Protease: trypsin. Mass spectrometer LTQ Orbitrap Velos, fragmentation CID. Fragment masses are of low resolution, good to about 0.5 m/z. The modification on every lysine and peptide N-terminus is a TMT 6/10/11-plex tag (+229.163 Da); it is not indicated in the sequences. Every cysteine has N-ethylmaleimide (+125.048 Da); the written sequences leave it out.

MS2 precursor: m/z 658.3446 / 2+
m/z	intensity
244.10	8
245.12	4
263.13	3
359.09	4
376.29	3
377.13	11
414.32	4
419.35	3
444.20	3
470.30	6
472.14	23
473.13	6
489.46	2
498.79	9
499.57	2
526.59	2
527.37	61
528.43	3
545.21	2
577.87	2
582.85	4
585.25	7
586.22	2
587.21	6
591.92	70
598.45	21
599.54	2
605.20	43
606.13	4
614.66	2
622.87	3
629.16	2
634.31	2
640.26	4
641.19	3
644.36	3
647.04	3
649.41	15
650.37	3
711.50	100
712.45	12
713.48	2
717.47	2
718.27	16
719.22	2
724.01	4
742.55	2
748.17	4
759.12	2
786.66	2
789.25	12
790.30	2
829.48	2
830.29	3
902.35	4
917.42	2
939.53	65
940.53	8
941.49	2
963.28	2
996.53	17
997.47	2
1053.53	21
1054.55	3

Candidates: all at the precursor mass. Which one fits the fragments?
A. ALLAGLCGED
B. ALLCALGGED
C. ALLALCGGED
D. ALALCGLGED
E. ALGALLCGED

C; ALLALCGGED.

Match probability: 0.99
Fragment annotation: [(263.13, "y_2"), (359.09, "y_4-H2O"), (377.13, "y_4"), (414.32, "b_2"), (527.37, "b_3"), (528.43, "b_3 isotope"), (587.21, "y_5-H2O"), (598.45, "b_4"), (599.54, "b_4 isotope"), (605.20, "y_5"), (606.13, "y_5 isotope"), (649.41, "prec-H2O 2+"), (711.50, "b_5"), (712.45, "b_5 isotope"), (718.27, "y_6"), (719.22, "y_6 isotope"), (789.25, "y_7"), (790.30, "y_7 isotope"), (902.35, "y_8"), (939.53, "b_6"), (940.53, "b_6 isotope"), (996.53, "b_7"), (1053.53, "b_8"), (1054.55, "b_8 isotope")]